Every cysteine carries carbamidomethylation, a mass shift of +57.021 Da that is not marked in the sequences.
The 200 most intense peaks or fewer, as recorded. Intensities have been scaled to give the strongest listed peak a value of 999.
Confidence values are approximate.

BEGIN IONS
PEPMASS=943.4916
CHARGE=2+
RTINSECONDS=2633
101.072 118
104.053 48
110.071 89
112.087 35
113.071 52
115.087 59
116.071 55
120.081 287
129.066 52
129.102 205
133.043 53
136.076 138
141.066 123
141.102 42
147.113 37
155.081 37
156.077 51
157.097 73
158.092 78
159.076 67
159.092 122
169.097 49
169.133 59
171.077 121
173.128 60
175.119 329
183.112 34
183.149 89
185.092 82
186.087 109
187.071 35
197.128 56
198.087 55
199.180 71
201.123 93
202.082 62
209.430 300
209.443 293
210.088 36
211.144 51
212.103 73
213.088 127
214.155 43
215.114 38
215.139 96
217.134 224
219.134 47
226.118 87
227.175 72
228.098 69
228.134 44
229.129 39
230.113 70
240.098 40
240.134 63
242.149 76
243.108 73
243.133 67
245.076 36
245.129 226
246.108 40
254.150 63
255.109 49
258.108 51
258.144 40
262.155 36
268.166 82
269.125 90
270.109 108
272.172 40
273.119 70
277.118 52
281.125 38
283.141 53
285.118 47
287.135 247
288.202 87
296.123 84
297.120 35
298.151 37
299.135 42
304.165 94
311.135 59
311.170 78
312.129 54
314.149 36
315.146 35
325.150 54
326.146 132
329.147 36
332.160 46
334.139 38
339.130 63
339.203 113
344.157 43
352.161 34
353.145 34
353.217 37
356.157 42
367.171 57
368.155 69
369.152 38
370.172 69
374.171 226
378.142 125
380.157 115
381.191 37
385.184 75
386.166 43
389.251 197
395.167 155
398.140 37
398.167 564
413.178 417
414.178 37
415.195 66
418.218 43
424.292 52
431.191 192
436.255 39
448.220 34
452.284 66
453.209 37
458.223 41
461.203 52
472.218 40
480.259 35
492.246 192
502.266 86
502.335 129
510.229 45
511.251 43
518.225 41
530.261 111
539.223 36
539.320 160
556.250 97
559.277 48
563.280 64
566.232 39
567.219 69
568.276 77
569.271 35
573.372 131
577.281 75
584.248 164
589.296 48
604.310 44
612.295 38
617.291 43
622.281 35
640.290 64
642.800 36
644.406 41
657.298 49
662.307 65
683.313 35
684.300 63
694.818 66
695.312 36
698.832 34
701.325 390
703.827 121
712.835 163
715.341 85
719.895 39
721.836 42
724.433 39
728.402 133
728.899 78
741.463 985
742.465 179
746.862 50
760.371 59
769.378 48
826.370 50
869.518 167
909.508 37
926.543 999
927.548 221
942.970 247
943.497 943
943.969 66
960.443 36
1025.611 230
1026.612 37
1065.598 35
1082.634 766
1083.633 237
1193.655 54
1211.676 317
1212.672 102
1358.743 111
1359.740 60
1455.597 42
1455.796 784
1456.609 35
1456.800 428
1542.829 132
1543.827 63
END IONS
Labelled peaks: 175.119 [y1 +R] | 288.202 [y2 +L] | 389.251 [y3 +T] | 502.335 [y4 +L] | 573.372 [y5 +A] | 644.406 [y6 +A] | 741.463 [y7 +P] | 869.518 [y8 +Q] | 926.543 [y9 +G] | 1025.611 [y10 +V] | 1082.634 [y11 +G] | 1211.676 [y12 +E] | 1358.743 [y13 +F] | 1455.796 [y14 +P] | 728.402 [y14(2+)] | 1542.829 [y15 +S] | 186.087 [b3 +GGA] | 243.108 [b4 +G] | 344.157 [b5 +T] | 431.191 [b6 +S] | 960.443 [b11] | 724.433 [y7-17] | 909.508 [y9-17] | 1065.598 [y11-17] | 1193.655 [y12-18] | 719.895 [y14-17(2+)] | 326.146 [b5-18] | 413.178 [b6-18] | 510.229 [b7-18] | 657.298 [b8-18] | 158.092 [a3] | 215.114 [a4] | 943.497 [prec(2+)] | 129.066 [int(GA)] | 129.102 [int(GV-28)] | 141.066 [int(GT-18)] | 141.102 [int(PA-28)] | 157.097 [int(GV)] | 159.076 [int(GT)] | 169.097 [int(PA)] | 185.092 [int(SP)] | 187.071 [int(EG)] | 197.128 [int(LT-18)] | 212.103 [int(AGT-18)] | 215.139 [int(LT)] | 217.134 [int(PF-28)] | 226.118 [int(QP)] | 228.098 [int(GTS-18)] | 230.113 [int(AGT)] | 240.134 [int(PAA)] | 245.129 [int(PF)] | 246.108 [int(GTS)] | 277.118 [int(FE)] | 283.141 [int(GQP)] | 287.135 [int(GAGT)] | 314.149 [int(SPF-18)] | 332.160 [int(SPF)] | 334.139 [int(FEG)] | 353.217 [int(PAAL)] | 374.171 [int(PFE)] | 461.203 [int(SPFE)] | 530.261 [int(PFEGV)] | 101.072 [immonium Q] | 112.087 [immonium R-17] | 120.081 [immonium F] | 414.178 [b6-18 iso1] | 728.899 [y14(2+) iso1] | 742.465 [y7 iso1] | 927.548 [y9 iso1] | 1026.612 [y10 iso1] | 1083.633 [y11 iso1] | 1212.672 [y12 iso1] | 1359.740 [y13 iso1] | 1456.800 [y14 iso1] | 1543.827 [y15 iso1]
Proposed sequence: GGAGTSPFEGVGQPAALTLR (near certain, 99%)
Mods: none
Mass error: -0.4 ppm
Cleavages seen: 17 of 19
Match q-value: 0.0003
Measured neutral mass: 1884.969 Da
Stretches of unproven order: G1-A3

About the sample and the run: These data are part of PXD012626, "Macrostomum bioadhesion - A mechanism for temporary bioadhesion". Organism(s): Macrostomum lignano. Digestion: trypsin. MS2 spectra: HCD, acquired on Q Exactive.